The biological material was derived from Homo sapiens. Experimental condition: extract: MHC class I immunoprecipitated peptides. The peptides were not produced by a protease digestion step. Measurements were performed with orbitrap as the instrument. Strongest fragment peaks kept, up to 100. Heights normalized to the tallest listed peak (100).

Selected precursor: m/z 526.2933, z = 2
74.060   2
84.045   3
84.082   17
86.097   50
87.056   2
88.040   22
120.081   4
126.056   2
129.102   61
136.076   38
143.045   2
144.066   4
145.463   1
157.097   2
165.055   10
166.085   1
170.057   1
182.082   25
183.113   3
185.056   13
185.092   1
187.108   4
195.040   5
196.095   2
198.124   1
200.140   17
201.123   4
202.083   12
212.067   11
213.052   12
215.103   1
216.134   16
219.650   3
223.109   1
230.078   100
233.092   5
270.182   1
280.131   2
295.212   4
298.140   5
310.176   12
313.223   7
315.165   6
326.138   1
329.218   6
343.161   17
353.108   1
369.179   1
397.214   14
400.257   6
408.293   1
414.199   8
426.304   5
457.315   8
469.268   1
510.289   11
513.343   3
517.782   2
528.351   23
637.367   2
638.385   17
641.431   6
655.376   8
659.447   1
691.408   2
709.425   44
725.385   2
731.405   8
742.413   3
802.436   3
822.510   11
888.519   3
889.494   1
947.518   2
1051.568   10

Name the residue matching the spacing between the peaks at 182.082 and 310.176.
Observed 128.094, residue mass 128.095, matched to lysine (K).

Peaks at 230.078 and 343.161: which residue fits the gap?
Subtraction gives 113.083, which matches the residue mass of leucine or isoleucine (L/I) (113.084).

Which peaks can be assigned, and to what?
y1 (182.082), y2 (310.176), y4 (510.289), y5 (638.385), y6 (709.425), y7 (822.510), b2 (230.078), b3 (343.161), b4 (414.199), b6 (655.376), b7 (742.413), y6-H2O (691.408), b2-H2O (212.067), b2-NH3 (213.052), b3-NH3 (326.138), b6-H2O (637.367), b7-NH3 (725.385), a1 (88.040), a2 (202.083), a3 (315.165), precursor-NH3 2+ (517.782), int IS-H2O (183.113), int SK-H2O (198.124), int AK (200.140), int IS (201.123), int SK (216.134), int IAK (313.223), int KIS (329.218), int AKIS (400.257), int KISK (457.315), imm(K-NH3) (84.082), imm(L/I) (86.097), imm(N) (87.056), imm(Y) (136.076)

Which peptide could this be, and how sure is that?
DNIAKISKY
Reliability: 99%
Other contenders: n/a